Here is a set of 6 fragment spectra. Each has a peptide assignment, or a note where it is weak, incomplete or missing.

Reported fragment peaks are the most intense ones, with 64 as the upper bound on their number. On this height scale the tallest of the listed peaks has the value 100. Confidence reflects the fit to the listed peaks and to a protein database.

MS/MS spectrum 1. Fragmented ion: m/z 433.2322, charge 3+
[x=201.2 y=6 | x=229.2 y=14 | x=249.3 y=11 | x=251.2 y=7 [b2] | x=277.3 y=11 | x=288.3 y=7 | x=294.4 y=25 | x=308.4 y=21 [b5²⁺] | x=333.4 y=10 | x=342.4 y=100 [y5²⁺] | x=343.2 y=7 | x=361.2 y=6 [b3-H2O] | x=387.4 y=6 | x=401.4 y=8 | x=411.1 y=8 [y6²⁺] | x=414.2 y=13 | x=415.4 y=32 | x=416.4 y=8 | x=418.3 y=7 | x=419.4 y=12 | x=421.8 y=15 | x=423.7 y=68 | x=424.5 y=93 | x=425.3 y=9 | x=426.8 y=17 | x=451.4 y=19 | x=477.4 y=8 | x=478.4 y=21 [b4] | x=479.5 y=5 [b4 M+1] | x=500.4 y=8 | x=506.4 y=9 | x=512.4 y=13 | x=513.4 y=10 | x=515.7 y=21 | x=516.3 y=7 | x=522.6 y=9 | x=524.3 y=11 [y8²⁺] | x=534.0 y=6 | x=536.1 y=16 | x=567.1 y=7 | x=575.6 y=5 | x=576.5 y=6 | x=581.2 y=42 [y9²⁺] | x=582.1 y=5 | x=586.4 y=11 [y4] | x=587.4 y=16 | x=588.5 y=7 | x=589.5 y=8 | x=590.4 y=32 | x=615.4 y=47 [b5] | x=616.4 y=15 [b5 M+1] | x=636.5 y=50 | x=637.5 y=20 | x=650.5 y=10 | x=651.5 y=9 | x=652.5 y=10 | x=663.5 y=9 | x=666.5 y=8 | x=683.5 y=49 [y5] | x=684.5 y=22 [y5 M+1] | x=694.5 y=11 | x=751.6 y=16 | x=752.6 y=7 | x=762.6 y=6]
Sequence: HLQVHPYTFR, 0.75
Observed mass: 1296.675 Da

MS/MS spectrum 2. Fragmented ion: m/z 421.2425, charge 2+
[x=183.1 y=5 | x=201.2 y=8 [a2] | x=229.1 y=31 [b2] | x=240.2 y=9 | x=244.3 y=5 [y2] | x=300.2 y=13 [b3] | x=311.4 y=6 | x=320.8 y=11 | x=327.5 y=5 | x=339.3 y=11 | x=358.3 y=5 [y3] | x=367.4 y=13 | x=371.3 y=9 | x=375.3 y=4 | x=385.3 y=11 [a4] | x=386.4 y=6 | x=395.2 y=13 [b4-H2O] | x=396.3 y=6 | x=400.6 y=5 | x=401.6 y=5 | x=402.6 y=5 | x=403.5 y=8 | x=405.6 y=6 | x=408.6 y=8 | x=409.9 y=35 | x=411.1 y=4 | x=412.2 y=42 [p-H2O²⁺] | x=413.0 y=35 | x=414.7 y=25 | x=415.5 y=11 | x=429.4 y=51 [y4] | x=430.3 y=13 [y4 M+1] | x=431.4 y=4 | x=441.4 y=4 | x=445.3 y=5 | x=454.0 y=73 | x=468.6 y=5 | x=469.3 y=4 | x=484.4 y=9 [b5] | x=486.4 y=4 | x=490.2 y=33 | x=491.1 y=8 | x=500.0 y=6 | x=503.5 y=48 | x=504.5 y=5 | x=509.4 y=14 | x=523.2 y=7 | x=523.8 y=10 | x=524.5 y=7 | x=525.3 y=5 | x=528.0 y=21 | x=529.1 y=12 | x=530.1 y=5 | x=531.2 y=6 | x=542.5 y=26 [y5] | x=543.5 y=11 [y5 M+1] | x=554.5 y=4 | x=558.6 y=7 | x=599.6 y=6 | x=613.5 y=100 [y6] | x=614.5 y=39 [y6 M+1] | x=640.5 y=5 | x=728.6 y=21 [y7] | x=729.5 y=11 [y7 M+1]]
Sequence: IDAIANPK, 0.90
Observed mass: 840.470 Da

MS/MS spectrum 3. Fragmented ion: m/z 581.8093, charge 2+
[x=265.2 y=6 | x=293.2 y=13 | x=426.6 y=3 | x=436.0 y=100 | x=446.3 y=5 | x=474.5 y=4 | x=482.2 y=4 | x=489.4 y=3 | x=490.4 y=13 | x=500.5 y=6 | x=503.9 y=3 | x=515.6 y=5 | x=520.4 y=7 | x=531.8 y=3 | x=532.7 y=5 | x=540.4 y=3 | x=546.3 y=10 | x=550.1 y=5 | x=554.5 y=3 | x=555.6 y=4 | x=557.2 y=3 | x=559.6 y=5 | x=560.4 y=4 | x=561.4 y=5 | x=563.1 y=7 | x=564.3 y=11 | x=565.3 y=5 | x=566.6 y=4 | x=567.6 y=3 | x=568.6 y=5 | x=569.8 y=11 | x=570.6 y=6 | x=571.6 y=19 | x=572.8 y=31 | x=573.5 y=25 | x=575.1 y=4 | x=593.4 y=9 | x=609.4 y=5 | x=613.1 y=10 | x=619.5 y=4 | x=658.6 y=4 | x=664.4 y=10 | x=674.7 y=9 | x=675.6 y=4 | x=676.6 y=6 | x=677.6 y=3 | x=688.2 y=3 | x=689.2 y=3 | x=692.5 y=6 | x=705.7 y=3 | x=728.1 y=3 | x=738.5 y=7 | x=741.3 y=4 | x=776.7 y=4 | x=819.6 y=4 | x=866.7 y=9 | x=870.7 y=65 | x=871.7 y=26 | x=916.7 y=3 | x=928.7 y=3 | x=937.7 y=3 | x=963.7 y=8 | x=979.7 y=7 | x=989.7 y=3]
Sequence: unassigned
Observed mass: 1161.604 Da

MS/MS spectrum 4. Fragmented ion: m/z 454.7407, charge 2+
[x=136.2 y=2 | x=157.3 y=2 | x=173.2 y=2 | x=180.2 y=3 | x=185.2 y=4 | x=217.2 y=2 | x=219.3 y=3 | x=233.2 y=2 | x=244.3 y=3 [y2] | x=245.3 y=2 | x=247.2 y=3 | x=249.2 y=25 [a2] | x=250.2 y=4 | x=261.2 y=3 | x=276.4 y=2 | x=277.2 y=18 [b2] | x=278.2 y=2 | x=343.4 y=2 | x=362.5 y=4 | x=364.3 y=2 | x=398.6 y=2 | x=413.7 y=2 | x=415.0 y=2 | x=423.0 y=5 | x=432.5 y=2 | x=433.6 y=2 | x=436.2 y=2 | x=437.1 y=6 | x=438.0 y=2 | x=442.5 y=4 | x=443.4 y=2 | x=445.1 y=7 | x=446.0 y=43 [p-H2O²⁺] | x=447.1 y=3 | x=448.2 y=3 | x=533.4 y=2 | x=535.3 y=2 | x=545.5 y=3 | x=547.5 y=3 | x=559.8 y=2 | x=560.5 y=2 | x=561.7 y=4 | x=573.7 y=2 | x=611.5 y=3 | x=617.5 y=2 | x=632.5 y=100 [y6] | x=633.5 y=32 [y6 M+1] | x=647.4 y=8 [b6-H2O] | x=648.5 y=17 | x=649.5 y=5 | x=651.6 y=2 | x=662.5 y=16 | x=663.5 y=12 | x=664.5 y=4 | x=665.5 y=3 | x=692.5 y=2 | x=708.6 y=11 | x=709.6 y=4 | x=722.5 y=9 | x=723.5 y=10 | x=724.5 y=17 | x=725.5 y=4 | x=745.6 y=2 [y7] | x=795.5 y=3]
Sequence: YISSDVPK, 0.40
Observed mass: 907.467 Da

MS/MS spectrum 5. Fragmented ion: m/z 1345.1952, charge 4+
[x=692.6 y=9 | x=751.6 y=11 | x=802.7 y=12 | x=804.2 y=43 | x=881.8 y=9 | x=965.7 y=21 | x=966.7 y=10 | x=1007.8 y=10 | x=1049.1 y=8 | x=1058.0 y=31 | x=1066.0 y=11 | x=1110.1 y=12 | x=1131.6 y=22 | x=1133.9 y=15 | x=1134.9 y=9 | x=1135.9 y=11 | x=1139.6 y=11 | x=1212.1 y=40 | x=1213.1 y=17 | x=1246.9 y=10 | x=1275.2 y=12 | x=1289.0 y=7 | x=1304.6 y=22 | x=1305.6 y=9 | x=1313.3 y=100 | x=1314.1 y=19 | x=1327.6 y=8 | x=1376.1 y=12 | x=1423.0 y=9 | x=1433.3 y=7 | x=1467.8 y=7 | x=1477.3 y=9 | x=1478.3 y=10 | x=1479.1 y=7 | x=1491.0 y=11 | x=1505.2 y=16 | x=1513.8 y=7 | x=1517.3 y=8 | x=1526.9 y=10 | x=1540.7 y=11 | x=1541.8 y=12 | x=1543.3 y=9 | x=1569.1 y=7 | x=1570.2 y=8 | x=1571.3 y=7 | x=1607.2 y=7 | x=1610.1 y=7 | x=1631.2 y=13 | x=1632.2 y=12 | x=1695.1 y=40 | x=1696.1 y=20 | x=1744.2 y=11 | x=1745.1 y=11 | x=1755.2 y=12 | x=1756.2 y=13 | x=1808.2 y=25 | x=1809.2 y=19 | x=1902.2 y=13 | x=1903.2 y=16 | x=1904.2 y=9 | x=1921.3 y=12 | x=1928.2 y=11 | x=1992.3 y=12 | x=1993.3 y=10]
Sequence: unknown
Observed mass: 5376.752 Da

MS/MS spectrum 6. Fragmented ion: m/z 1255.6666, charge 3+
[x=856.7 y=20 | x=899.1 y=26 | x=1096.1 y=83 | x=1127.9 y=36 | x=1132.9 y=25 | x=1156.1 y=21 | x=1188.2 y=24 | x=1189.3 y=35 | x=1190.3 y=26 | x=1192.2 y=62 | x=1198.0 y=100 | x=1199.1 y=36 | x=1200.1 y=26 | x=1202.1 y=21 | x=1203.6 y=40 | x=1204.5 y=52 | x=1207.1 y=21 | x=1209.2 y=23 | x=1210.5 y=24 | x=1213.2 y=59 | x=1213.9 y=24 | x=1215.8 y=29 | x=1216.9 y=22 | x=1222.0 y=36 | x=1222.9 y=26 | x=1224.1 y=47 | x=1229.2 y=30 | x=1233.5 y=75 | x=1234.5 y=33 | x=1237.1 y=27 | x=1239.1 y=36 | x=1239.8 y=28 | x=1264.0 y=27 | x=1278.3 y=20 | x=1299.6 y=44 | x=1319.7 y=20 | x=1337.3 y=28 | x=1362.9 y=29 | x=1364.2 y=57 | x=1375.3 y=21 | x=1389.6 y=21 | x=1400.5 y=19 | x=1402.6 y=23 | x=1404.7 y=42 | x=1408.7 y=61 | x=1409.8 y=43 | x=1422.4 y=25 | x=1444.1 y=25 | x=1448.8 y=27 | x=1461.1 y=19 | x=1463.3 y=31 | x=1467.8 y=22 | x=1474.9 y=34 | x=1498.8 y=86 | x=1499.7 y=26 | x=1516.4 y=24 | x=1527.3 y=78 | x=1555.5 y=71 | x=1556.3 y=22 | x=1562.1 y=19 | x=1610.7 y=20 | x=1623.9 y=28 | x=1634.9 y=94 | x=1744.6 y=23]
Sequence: none found
Observed mass: 3763.978 Da

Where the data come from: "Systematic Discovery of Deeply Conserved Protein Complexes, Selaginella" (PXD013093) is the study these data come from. Source species: Selaginella moellendorffii. The digestion used trypsin. The spectra were recorded on Orbitrap Fusion Lumos. Fragment m/z values are accurate only to about 0.5.